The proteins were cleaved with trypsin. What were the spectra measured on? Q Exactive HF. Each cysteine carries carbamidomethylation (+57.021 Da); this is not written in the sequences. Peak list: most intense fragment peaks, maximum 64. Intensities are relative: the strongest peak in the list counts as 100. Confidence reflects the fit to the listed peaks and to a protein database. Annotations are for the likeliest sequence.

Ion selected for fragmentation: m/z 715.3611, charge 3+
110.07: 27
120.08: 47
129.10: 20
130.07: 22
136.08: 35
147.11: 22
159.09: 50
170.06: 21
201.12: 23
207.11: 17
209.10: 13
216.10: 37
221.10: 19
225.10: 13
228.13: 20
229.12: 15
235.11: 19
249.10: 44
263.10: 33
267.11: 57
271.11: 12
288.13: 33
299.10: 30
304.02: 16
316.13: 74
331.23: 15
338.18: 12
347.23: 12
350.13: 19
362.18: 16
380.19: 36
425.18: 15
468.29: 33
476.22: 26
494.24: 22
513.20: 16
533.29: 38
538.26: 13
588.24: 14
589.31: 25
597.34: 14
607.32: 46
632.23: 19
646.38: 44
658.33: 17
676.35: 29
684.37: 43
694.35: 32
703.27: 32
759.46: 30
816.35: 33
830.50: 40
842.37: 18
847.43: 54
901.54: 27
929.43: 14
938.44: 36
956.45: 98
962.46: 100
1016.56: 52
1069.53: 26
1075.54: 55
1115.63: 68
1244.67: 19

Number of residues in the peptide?
It has 18 residues.

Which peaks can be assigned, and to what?
110.07  H immonium
120.08  F immonium
129.10  y1-H2O
136.08  Y immonium
147.11  y1
201.12  LS internal
207.11  SF-CO internal
209.10  HA internal
228.13  LN internal
229.12  DI internal
235.11  SF internal
249.10  b2-H2O
263.10  FD internal
267.11  b2
331.23  y3
350.13  SFD internal
362.18  b3-H2O
380.19  b3
425.18  SEHA internal
468.29  y4
494.24  b4
589.31  b5-H2O
597.34  y5
607.32  b5
676.35  b6-H2O
684.37  y6
694.35  b6
847.43  y7
938.44  b8-H2O
956.45  b8
962.46  y8
1069.53  b9
1075.54  y9

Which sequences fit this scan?
EHLNLSFDILDYSEHALK (near certain, 99%)

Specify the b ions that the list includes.
b2, b3, b4, b5, b6, b8 and b9.

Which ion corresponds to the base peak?
m/z 962.46 = y8; the last 8 residues (DYSEHALK), charge 1+.